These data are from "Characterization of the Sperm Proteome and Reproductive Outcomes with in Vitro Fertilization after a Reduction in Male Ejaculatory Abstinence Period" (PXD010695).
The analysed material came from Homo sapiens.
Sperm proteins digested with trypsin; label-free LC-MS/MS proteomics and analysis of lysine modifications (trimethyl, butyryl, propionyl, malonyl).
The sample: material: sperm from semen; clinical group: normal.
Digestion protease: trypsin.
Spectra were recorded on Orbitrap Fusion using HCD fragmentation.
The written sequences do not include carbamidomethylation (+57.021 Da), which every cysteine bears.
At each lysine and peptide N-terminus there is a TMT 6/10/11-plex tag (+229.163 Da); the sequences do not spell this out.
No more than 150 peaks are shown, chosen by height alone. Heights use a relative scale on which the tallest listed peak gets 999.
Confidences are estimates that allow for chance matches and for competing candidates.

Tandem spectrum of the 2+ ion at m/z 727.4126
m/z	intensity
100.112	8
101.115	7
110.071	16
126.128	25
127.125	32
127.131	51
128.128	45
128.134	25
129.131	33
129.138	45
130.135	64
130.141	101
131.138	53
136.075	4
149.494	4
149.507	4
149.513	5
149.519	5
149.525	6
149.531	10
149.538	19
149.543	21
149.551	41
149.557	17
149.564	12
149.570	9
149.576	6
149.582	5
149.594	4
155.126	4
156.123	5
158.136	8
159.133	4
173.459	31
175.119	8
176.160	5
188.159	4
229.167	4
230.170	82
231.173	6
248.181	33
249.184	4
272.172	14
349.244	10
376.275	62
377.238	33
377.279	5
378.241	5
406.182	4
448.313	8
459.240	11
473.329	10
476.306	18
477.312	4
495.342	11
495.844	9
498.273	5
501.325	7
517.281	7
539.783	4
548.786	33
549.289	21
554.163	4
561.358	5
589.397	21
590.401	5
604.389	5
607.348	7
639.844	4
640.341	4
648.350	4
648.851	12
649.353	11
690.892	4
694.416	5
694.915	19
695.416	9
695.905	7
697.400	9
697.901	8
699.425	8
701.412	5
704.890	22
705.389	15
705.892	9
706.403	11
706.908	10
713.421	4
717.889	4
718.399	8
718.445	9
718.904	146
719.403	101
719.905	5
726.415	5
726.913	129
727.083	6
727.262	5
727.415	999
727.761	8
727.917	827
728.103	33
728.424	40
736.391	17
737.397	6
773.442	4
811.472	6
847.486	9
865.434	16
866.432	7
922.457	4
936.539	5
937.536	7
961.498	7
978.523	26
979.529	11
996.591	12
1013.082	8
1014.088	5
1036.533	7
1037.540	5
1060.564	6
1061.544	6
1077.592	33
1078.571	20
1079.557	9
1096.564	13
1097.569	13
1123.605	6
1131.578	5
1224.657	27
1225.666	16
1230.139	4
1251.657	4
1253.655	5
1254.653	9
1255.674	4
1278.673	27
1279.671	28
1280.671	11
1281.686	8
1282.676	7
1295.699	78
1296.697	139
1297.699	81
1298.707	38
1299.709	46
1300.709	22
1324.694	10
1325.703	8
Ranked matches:
1) FVMEEGRK (90%)
Modifications: only the fixed ones | Monoisotopic mass: 1452.8165 Da | Explained intensity: 67% | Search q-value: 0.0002 | Protein: Fructose-1,6-bisphosphatase 1 (FBP1, P09467) | Position in protein: 17-24 | Measured neutral mass: 1452.811 Da
Identified fragments: 126.128 reporter; 127.125 reporter; 127.131 reporter; 128.128 reporter; 128.134 reporter; 129.131 reporter; 129.138 reporter; 130.135 reporter; 130.141 reporter; 131.138 reporter; 230.170 tag ion; 231.173 tag ion M+1; 349.244 a1+; 376.275 y1+; 377.238 b1+; 377.279 y1+ M+1; 378.241 b1+ M+1; 448.313 a2+; 476.306 b2+; 477.312 b2+ M+1; 539.783 b7++; 589.397 y3+; 590.401 y3+ M+1; 607.348 b3+; 701.412 y4-NH3+; 718.445 y4+; 718.904 p-NH3++; 719.403 p-NH3++ M+1; 719.905 p-NH3++ M+2; 727.415 p++; 727.917 p++ M+1; 728.424 p++ M+2; 736.391 b4+; 737.397 b4+ M+1; 847.486 y5+; 865.434 b5+; 866.432 b5+ M+1; 922.457 b6+; 961.498 y6-NH3+; 978.523 y6+; 979.529 y6+ M+1; 1061.544 b7-NH3+; 1077.592 y7+; 1078.571 b7+